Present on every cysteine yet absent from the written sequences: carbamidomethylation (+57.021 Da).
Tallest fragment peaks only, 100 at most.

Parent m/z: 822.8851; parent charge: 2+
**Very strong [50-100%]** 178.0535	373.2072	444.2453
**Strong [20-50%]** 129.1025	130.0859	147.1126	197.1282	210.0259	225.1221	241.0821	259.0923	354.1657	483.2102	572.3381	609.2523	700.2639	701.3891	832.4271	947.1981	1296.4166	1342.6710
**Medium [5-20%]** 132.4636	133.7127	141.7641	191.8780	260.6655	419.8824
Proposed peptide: (-17.03)-QLEECGLMEKAPEK (confident)
Modifications: cyclisation to pyroglutamate on the N-terminus; Chemical formula: C69H113N17O25S2; Precursor error: +1.3 ppm; Backbone bonds with an ion: 10 of 13; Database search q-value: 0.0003; Protein match: Small ribosomal subunit protein eS19 (CHLRE_02g106600v5, A8I403); Location: 110-123
Matched peaks: 129.1025: y1-H2O, 130.0859: y1-NH3, 147.1126: y1, 197.1282: a2, 225.1221: b2, 241.0821: int EE-H2O, 259.0923: int EE, 354.1657: b3, 373.2072: y3, 444.2453: y4, 483.2102: b4, 572.3381: y5, 700.2639: b6, 701.3891: y6, 832.4271: y7

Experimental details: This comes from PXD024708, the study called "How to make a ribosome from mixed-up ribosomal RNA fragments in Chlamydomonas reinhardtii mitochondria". The sample was taken from Chlamydomonas reinhardtii. The proteins underwent trypsin digestion. The instrument used was Q Exactive.